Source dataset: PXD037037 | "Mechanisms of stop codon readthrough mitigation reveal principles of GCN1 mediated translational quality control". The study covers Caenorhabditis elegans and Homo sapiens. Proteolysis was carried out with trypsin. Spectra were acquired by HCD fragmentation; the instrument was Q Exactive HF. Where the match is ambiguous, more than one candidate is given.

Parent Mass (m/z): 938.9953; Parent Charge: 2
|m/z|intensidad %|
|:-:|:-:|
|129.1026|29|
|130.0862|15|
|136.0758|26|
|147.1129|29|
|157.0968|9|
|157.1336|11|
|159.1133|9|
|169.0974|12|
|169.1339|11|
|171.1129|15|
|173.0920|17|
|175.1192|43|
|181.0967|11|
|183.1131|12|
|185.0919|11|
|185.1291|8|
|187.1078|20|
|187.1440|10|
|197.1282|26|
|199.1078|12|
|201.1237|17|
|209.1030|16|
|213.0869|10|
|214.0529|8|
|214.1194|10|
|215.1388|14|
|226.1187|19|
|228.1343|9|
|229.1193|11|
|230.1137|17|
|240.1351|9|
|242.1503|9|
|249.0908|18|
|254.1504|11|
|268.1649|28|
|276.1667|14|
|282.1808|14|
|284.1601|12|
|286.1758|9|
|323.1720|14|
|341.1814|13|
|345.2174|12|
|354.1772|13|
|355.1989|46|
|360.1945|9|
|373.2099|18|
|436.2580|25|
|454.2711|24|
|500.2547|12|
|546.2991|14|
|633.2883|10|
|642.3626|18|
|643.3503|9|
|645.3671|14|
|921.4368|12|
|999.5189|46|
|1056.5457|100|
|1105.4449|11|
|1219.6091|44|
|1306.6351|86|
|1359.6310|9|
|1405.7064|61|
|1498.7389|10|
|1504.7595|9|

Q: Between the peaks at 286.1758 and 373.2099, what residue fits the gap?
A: The spacing comes out at 87.0341. That corresponds to serine (S), residue mass 87.0320.

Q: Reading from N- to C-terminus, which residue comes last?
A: The residue is arginine (R).

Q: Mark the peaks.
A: 175.1192: y1, 546.2991: y5, 645.3671: y6, 999.5189: y9, 1056.5457: y10, 1219.6091: y11, 1306.6351: y12, 1405.7064: y13, 1504.7595: y14, 173.0920: b2, 286.1758: b3, 373.2099: b4, 268.1649: b3-H2O, 355.1989: b4-H2O, 454.2711: b5-H2O, 159.1133: int. SV-CO, 169.0974: int. SV-H2O, 171.1129: int. GL, 183.1131: int. LS-H2O, 187.1078: int. SV, 187.1440: int. TL-CO, 197.1282: int. TL-H2O, 201.1237: int. LS, 215.1388: int. TL, 226.1187: int. PQ, 229.1193: int. EV, 136.0758: immonium Y

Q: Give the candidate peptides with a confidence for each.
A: ATLSVVSYGPQEVSNGLR
Match probability: 99%

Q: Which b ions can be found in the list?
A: b2, b3 and b4.

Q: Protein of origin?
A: Basement membrane proteoglycan (unc-52, Q06561, Caenorhabditis elegans), residues 127 to 144.